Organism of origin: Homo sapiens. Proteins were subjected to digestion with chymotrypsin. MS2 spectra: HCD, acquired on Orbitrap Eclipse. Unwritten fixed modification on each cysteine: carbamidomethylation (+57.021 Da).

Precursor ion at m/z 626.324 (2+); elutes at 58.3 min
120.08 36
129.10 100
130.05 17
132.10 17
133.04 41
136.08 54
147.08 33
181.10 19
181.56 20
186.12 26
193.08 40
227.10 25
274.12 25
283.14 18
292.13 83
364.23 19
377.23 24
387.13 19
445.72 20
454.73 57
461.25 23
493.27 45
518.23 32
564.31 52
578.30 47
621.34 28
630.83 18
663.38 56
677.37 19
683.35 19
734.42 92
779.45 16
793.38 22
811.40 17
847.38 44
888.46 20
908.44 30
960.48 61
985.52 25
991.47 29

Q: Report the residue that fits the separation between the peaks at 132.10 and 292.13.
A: Peak-to-peak difference 160.03; matches cysteine (C) with carbamidomethylation, residue mass 160.03.

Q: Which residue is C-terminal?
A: Residue: leucine or isoleucine (L/I).

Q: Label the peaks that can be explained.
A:
734.42 → b7
292.13 → y2
663.38 → b6
564.31 → b5
493.27 → b4
133.04 → imm C(cam)
518.23 → y4
274.12 → y2-H2O
364.23 → b3
387.13 → int PEC
132.10 → y1

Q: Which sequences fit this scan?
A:
- ILHEAVAPECL (prob. 99%)

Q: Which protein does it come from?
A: Alanine--tRNA ligase, mitochondrial (AARS2, Q5JTZ9), residues 600 to 610.